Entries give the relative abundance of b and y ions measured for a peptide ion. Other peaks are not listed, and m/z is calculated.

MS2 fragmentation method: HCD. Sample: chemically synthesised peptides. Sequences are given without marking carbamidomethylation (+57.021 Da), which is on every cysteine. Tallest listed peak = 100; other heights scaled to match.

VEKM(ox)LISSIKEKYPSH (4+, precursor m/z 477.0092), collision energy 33
(156.077 97%) (y1)
(170.584 2%) (y3²⁺)
(229.118 13%) (b2)
(243.109 18%) (y2)
(252.116 2%) (y4²⁺)
(252.628 3%) (b4²⁺)
(309.170 7%) (b5²⁺)
(340.162 61%) (y3)
(357.213 10%) (b3)
(392.540 3%) (y10³⁺)
(444.732 22%) (y7²⁺)
(501.274 13%) (y8²⁺)
(503.225 24%) (y4)
(504.249 17%) (b4)
(544.790 17%) (y9²⁺)
(559.640 10%) (y14³⁺)
(588.306 100%) (y10²⁺)
(602.654 6%) (y15³⁺)
(617.333 36%) (b5)
(631.320 15%) (y5)
(644.848 16%) (y11²⁺)
(701.390 5%) (y12²⁺)
(701.902 6%) (b12²⁺)
(730.417 2%) (b6)
(760.362 23%) (y6)
(774.908 6%) (y13²⁺)
(888.457 20%) (y7)
(1001.541 2%) (y8)
(1175.605 2%) (y10)

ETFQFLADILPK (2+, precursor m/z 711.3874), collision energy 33
(147.113 18%) (y1)
(231.098 16%) (b2)
(244.166 100%) (y2)
(357.250 22%) (y3)
(470.334 11%) (y4)
(506.225 4%) (b4)
(585.361 10%) (y5)
(656.398 36%) (y6)
(769.482 44%) (y7)
(837.414 6%) (b7)
(916.550 61%) (y8)
(1044.609 16%) (y9)
(1191.677 9%) (y10)

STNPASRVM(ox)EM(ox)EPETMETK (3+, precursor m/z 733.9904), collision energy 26
(147.113 3%) (y1)
(189.087 8%) (b2)
(248.160 3%) (y2)
(303.130 3%) (b3)
(400.183 2%) (b4)
(418.197 3%) (y7²⁺)
(683.292 3%) (b12²⁺)
(835.387 15%) (y7)
(865.376 11%) (y14²⁺)
(900.894 11%) (y15²⁺)
(949.421 100%) (y16²⁺)
(964.429 3%) (y8)
(1006.442 19%) (y17²⁺)